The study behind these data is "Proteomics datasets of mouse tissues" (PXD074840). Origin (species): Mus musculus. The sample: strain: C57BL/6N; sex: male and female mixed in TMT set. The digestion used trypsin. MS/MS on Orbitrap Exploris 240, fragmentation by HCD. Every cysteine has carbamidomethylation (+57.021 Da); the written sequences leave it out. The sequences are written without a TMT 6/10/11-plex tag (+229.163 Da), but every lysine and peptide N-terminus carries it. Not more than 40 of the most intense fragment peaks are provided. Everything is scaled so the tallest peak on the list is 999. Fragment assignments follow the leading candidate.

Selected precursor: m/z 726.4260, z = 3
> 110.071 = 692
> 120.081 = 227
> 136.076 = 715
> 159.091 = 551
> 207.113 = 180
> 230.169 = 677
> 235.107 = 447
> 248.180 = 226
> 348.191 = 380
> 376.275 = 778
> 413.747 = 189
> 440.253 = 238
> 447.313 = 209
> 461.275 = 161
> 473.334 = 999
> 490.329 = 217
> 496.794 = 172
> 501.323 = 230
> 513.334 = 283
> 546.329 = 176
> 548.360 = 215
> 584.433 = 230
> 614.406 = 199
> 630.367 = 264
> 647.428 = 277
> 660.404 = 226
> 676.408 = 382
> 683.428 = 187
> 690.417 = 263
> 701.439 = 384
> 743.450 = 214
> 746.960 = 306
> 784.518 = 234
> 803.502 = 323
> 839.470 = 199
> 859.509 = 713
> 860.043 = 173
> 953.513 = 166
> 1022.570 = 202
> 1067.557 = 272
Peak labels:
y1 +K	376.275
y2 +P	473.334
y5 +PTL	784.518
b2 +FI	490.329
b3 +W	676.408
b4 +Y	839.470
b5 +N	953.513
b6 +N	1067.557
immonium F	120.081
immonium Y	136.076
immonium W	159.091
Candidate: FIWYNNVINPTLPK, probable
Modifications: only the fixed ones; Calculated mass: 2176.2450 Da; Matched intensity: 36%; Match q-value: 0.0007; Taxon: Mus musculus; Measured neutral mass: 2176.256 Da; Stretches of unproven order: F1-I2, V7-N9, P10-L12